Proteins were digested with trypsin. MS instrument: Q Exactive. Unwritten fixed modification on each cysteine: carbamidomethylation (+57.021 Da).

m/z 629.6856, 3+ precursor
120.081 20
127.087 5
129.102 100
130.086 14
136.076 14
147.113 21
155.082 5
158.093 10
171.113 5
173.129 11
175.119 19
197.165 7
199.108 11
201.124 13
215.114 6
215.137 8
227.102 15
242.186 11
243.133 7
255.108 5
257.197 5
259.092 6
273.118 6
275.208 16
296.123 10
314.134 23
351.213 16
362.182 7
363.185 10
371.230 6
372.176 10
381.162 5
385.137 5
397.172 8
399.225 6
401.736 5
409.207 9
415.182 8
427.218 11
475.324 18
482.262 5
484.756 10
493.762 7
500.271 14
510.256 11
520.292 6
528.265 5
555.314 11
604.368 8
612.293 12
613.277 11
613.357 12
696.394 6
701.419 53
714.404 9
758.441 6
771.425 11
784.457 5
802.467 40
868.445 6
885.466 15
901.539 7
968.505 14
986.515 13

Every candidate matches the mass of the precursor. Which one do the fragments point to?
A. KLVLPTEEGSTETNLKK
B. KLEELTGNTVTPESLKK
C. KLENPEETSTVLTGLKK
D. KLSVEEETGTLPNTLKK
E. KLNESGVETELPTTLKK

Answer: B

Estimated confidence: 0.99
Fragment annotation:
* 147.11 = y1
* 275.21 = y2
* 475.32 = y4
* 604.37 = y5
* 701.42 = y6
* 351.21 = y6++
* 802.47 = y7
* 401.74 = y7++
* 901.54 = y8
* 242.19 = b2
* 371.23 = b3
* 500.27 = b4
* 613.36 = b5
* 714.40 = b6
* 771.43 = b7
* 885.47 = b8
* 986.52 = b9
* 493.76 = b9++
* 129.10 = y1-H2O
* 130.09 = y1-NH3
* 257.20 = y2-H2O
* 784.46 = y7-H2O
* 482.26 = b4-H2O
* 696.39 = b6-H2O
* 868.45 = b8-NH3
* 968.51 = b9-H2O
* 484.76 = b9-H2O++
* 171.11 = TP-CO internal
* 173.13 = TV-CO internal
* 199.11 = TP internal
* 201.12 = TV internal
* 215.14 = LT internal
* 227.10 = PE internal
* 243.13 = LE internal
* 255.11 = TGN-H2O internal
* 259.09 = EE internal
* 273.12 = TGN internal
* 296.12 = PES-H2O internal
* 314.13 = PES internal
* 372.18 = LEE internal
* 399.23 = TVTP internal
* 415.18 = TPES internal
* 427.22 = VTPE internal
* 555.31 = PESLK internal